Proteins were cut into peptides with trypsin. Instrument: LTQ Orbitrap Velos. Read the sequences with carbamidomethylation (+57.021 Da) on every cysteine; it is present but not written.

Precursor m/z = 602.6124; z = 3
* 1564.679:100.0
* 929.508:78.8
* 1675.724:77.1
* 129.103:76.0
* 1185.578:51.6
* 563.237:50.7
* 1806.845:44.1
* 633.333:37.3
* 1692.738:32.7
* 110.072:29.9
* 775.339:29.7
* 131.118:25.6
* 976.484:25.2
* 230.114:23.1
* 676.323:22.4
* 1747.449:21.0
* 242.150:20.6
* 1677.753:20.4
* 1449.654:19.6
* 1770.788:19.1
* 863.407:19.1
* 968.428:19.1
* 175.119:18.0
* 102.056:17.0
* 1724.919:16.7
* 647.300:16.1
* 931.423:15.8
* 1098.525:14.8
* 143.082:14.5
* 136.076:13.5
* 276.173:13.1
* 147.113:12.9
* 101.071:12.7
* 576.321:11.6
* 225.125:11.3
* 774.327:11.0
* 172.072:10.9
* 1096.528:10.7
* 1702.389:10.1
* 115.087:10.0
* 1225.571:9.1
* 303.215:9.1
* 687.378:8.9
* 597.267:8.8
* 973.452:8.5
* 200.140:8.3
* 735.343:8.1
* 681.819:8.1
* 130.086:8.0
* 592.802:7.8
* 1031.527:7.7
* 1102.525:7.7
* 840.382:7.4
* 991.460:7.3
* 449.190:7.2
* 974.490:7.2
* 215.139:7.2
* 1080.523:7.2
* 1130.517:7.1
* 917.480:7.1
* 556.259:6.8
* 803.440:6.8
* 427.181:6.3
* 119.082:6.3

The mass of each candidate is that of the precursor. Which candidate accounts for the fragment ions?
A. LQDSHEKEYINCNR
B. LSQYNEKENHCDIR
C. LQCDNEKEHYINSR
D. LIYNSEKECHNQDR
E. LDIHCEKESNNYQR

Answer: A

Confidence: confident, 99%
Annotation: 101.07 = imm(Q); 102.06 = imm(E); 110.07 = imm(H); 136.08 = imm(Y); 175.12 = y1; 225.13 = b2-NH3; 242.15 = b2; 427.18 = b4-NH3; 449.19 = y3; 563.24 = y4; 676.32 = y5; 681.82 = y10++; 774.33 = y12-NH3++; 968.43 = y7; 1096.53 = y8; 1102.53 = a9; 1130.52 = b9; 1225.57 = y9; 1449.65 = y11; 1564.68 = y12; 1675.72 = y13-NH3; 1692.74 = y13